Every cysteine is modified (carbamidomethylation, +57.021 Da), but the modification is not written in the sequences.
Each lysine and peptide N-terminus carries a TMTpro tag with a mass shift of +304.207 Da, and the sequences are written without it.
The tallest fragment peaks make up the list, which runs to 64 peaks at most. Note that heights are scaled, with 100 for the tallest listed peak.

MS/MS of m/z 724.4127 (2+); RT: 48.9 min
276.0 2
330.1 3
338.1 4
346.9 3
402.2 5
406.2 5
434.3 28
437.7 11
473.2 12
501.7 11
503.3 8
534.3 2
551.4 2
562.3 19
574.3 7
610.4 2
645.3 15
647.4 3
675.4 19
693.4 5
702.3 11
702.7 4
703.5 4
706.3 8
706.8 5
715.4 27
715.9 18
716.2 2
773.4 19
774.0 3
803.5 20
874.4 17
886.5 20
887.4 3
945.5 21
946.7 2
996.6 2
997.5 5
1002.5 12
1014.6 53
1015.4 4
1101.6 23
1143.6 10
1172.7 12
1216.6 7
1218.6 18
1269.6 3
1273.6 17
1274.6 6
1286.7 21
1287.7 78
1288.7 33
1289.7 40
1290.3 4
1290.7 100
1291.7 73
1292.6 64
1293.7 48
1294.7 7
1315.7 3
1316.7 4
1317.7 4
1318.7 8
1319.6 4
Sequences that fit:
1. EQLQAAGVATR (high)
Calculated monoisotopic mass: 1446.8115 Da | Mass error: -0.5 ppm | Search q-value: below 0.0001 | Organism: Streptomyces formicae | Precursor neutral mass: 1446.811 Da
Fragment assignments: y5 at 503.3 | y6 at 574.3 | y7 at 645.3 | y8 at 773.4 | y9 at 886.5 | y10 at 1014.6 | b1 at 434.3 | b2 at 562.3 | b3 at 675.4 | b4 at 803.5 | b5 at 874.4 | b6 at 945.5 | b7 at 1002.5 | b8 at 1101.6 | b9 at 1172.7 | b10 at 1273.6 | y3-NH3 at 330.1 | y10-H2O at 996.6 | y10-NH3 at 997.5 | a1 at 406.2 | a2 at 534.3 | a3 at 647.4 | p-H2O²⁺ at 715.4 | y9 iso1 at 887.4 | b6 iso1 at 946.7 | y10 iso1 at 1015.4 | b10 iso1 at 1274.6

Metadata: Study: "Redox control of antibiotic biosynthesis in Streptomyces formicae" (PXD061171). Sample species: Streptomyces formicae. Cleavage enzyme: trypsin. Fragment spectra were generated by CID and measured on Orbitrap Eclipse. Fragments were measured at unit resolution, so match them within 0.5 m/z.